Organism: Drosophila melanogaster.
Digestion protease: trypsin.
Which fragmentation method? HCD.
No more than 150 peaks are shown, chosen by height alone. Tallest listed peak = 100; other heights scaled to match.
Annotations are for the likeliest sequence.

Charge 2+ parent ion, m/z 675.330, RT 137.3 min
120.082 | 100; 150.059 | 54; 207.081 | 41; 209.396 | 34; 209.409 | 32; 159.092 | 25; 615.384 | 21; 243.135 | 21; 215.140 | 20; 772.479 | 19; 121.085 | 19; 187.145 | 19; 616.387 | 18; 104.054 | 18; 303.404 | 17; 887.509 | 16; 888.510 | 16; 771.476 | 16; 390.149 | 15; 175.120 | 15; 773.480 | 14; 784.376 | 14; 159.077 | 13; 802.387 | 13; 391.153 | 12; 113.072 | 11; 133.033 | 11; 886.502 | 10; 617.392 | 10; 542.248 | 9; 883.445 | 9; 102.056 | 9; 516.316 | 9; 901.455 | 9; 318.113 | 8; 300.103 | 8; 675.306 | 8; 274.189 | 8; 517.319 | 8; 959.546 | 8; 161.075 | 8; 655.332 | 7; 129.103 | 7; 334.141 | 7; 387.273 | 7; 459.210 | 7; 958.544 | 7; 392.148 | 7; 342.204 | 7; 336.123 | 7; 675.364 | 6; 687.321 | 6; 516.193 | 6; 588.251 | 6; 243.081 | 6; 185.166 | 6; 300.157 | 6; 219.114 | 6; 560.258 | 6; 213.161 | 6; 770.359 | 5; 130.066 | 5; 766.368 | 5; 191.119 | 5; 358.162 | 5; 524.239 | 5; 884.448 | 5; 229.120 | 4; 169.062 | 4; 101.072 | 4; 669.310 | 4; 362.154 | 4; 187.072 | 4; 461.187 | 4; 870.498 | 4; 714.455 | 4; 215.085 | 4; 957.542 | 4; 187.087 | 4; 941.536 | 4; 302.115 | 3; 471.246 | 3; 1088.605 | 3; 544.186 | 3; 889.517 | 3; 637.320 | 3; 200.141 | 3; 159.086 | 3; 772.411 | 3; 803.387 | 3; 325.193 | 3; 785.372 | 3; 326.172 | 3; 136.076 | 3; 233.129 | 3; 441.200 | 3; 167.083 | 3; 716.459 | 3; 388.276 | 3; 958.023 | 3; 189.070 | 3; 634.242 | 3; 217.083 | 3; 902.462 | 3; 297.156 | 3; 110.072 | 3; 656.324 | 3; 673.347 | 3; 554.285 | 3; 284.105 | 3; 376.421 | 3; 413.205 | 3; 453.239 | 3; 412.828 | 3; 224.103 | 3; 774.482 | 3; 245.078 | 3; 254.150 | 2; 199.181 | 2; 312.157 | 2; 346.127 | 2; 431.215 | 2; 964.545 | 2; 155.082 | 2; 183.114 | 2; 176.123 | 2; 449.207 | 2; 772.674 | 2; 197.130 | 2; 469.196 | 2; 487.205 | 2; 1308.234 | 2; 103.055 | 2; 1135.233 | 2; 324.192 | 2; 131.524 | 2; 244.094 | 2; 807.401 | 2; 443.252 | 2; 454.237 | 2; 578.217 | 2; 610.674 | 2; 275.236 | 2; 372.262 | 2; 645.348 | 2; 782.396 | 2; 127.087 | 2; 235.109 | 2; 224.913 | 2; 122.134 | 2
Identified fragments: imm. E (102.056), imm. M (104.054), y1 (150.059), a2 (187.145), y2-H2O (189.070), b2-H2O (197.130), y2 (207.081), b2 (215.140), internal IEG (300.157), y3-H2O (318.113), internal LEV-H2O (324.192), y3 (336.123), internal LEV (342.204), internal TDE (346.127), internal DEL (358.162), b4-H2O (413.205), b4 (431.215), y4 (449.207), internal LTDE (459.210), internal ELEV (471.246), internal DELE (487.205), b5-H2O (542.248), b5 (560.258), a6 (645.348), b6-H2O (655.332), b6 (673.347), b7-H2O (784.376), b7-H2O M+1 (785.372), b7 (802.387), b7 M+1 (803.387), b8-H2O (883.445), b8-H2O M+1 (884.448), b8 (901.455), b8 M+1 (902.462)
Suggested sequence: TLTDELEVIEGM (0.99)
Molecular formula: C57H96N12O23S; Theoretical neutral mass: 1348.6432 Da; Cleavages seen: 9 of 11; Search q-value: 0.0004; Peptide ends: one end was not made by the enzyme